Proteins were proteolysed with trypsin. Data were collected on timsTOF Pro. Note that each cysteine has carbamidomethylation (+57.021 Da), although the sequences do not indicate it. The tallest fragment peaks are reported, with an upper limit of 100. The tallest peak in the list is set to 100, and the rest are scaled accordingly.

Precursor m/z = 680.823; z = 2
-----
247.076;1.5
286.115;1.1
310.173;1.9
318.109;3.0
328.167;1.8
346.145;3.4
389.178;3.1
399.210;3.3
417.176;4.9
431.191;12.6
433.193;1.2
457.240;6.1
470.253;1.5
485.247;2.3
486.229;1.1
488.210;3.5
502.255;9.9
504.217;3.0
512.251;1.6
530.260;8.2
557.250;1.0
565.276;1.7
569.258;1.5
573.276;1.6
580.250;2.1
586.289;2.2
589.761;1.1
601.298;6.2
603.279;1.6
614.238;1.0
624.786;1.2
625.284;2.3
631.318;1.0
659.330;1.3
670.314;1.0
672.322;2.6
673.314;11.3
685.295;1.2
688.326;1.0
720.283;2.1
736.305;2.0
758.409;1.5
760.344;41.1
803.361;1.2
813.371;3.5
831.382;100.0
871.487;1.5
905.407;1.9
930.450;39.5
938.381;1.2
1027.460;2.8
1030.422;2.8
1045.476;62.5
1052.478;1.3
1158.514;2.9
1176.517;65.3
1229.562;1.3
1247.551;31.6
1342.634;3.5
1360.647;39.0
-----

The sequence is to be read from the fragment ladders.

The precursor at m/z 680.823, charge 2+, has a neutral mass of 1359.631 Da.

y ladder as read from the C-terminus, with water plus a proton (19.018) as the base:
y2 310.173: +291.155 = a gap consistent with K + Y
y3 457.240: +147.067 = F
y4 586.289: +129.049 = E
y5 673.314: +87.025 = S
y6 760.344: +87.030 = S
y7 831.382: +71.038 = A
y8 930.450: +99.068 = V
y9 1045.476: +115.026 = D
y10 1176.517: +131.041 = M
y11 1247.551: +71.034 = A
Spacing between the final y ion and MH+: 113.09 = L/I

From the N-terminus, the b series, with one proton (1.007) as its origin:
b 431.191: +430.184 = a stretch that the mass alone does not identify
b 530.260: +99.069 = V
b 601.298: +71.038 = A
b 688.326: +87.028 = S

Result: LAMDVASSEF(291.155 Da), incomplete where a mass is shown. L = Leu or Ile.

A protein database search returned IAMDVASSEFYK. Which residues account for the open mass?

Gap 291.155 -> YK (291.158)
The peptide's calculated mass is 1359.638 Da.

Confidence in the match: very high, 99%
Ions assigned: 831.382 y7, 1176.517 y10, 1045.476 y9, 760.344 y6, 930.450 y8, 1247.551 y11, 431.191 b4, 673.314 y5, 530.260 b5, 601.298 b6, 457.240 y3, 417.176 int. AMDV, 813.371 y7-H2O, 318.109 int. AMD, 1158.514 y10-H2O, 1027.460 y9-H2O, 586.289 y4, 580.250 y10-NH3(2+), 310.173 y2, 512.251 b5-H2O, 569.258 y4-NH3, 670.314 b7-H2O, 688.326 b7